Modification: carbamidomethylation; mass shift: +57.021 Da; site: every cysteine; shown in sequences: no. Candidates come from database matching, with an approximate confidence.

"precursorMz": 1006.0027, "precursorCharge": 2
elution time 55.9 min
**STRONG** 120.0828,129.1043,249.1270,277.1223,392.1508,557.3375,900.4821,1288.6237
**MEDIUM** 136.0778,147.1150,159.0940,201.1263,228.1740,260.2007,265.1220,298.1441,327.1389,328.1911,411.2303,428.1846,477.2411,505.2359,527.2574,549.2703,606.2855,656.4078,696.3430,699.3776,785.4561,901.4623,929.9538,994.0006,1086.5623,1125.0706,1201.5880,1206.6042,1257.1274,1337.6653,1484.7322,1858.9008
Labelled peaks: 549.2703: y5 | 696.3430: y6 +F | 1337.6653: y12 | 1484.7322: y13 +F | 328.1911: b3 +VDL | 120.0828: imm(F)
Assignment: VDLAQFGNTQQLFESSAR (more likely than not, 80%)
Neutral mass: 2009.991 Da

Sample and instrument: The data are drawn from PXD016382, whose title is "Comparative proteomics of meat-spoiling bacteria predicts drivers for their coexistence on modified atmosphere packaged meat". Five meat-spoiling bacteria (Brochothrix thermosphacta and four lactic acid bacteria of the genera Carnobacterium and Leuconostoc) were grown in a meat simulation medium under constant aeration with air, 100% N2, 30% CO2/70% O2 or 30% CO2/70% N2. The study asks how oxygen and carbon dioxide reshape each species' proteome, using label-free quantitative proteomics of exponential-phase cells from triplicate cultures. Experimental condition: material: bacterial cells; medium: meat simulation medium; time: exponential growth phase. Proteins were cut into peptides with trypsin. Fragmentation: HCD; instrument: Q Exactive HF-X.